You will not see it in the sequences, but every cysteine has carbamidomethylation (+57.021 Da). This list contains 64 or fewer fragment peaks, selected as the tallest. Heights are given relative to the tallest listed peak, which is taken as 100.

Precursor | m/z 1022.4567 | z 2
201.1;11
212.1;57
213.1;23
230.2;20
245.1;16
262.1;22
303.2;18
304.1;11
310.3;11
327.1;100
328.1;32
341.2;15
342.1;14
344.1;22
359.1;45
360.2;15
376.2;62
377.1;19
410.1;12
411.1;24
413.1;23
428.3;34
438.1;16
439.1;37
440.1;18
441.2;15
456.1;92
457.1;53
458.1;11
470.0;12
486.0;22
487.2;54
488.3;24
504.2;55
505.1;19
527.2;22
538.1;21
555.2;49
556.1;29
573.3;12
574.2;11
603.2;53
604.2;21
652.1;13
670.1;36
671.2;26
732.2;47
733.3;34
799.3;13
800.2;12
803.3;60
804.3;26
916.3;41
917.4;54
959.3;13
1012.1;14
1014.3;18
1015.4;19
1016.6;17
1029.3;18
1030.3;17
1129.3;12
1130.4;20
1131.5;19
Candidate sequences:
1) PNDEVDEDDVLAEVQNDK (near certain)
Modified residues: none
Formula: C83H130N22O38
Calculated mass: 2042.8916 Da
Precursor mass error: +3.5 ppm
Backbone bonds with an ion: 15 of 17
Observed mass: 2042.899 Da
Residues the ladder does not order: P1-N2, D17-K18
Marked peaks: b3 at 327.1; b4 at 456.1; y3 at 376.2; y7 at 803.3; b2 at 212.1; y4 at 504.2; y4-NH3 at 487.2; y16^2 at 917.4; y5 at 603.2; b5 at 555.2; y6 at 732.2; y3-NH3 at 359.1; y8 at 916.3; b4-NH3 at 439.1; b6 at 670.1; y7 M+1 at 804.3; y4-NH3 M+1 at 488.3; y2 at 262.1; a5 at 527.2; b5-NH3 at 538.1; y5 M+1 at 604.2; y10 at 1130.4; y9 at 1015.4; y4 M+1 at 505.1; y3 M+1 at 377.1; b9 at 1029.3; b4-H2O at 438.1; y2-NH3 at 245.1; y3-NH3 M+1 at 360.2; b7 at 799.3

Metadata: In terms of species, the sample is from Bacillus subtilis subsp. subtilis NCIB 3610 = ATCC 6051 = DSM 10. Recorded for this sample: strain: NCIB 3610; material: pellicle biofilm cells; time: 28 h. Digestion was done with trypsin. Precursors were fragmented using HCD. Fragment m/z values are accurate only to about 0.5.